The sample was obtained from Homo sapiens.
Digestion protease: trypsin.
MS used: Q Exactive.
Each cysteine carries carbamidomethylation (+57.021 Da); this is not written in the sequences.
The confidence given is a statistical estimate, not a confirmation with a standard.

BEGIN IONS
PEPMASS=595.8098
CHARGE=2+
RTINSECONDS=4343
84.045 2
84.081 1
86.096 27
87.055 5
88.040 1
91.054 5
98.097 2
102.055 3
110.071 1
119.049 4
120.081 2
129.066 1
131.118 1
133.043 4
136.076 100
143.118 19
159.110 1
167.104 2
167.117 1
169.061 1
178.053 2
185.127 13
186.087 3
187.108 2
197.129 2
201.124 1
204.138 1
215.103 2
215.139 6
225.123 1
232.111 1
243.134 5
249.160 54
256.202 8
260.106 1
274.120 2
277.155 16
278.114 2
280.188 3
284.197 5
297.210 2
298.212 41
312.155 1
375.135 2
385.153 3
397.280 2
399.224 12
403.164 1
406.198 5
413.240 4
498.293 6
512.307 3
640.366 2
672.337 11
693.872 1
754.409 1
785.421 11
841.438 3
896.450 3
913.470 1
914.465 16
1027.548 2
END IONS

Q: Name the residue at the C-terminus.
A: Arginine (R).

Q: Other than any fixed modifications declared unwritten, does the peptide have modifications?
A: Yes. Modification list: a heavy SILAC label on R9.

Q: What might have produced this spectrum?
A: YLELCVDLR[Label:13C(6)15N(4)]
Confidence: very strong

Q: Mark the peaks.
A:
ion	m/z
imm E-18	84.045
imm L/I	86.096
imm D	88.040
imm E	102.055
imm C(cam)	133.043
imm Y	136.076
y1-18	167.117
y1	185.127
int(VD-28)	187.108
int(VD)	215.103
int(LE-28)	215.139
int(LE-18)	225.123
int(CV-28)	232.111
int(LE)	243.134
a2	249.160
int(CV)	260.106
int(LC)	274.120
b2	277.155
y2	298.212
int(CVD)	375.135
int(ELC-18)	385.153
int(ELC)	403.164
b3	406.198
y3	413.240
y4	512.307
y5	672.337
y6	785.421
y7-18	896.450
y7	914.465
y8	1027.548